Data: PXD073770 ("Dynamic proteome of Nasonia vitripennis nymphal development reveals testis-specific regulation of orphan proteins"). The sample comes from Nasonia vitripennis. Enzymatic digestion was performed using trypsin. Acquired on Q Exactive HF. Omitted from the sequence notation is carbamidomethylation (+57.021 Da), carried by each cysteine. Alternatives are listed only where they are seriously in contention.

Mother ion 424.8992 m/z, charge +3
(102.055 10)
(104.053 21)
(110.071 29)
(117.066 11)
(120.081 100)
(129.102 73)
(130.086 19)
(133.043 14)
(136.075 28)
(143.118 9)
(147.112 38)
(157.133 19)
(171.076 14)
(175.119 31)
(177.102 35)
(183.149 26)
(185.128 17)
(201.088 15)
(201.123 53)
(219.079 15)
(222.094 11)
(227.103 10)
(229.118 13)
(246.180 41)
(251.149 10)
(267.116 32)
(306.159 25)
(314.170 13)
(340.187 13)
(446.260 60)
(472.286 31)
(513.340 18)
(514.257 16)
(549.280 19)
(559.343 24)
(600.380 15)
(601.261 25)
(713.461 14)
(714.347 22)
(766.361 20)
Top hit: DMKPELLAEVK - high, 99%
Precursor error: -2.9 ppm
Fragment matches: Imm-E 102.055, Imm-M 104.053, y1-H2O+ 129.102, y1-NH3+ 130.086, y1+ 147.112, a2+ 219.079, y2+ 246.180, int(LAE) 314.170, int(PEL) 340.187, y4+ 446.260, b9++ 514.257, y5+ 559.343, b5+ 601.261, b6+ 714.347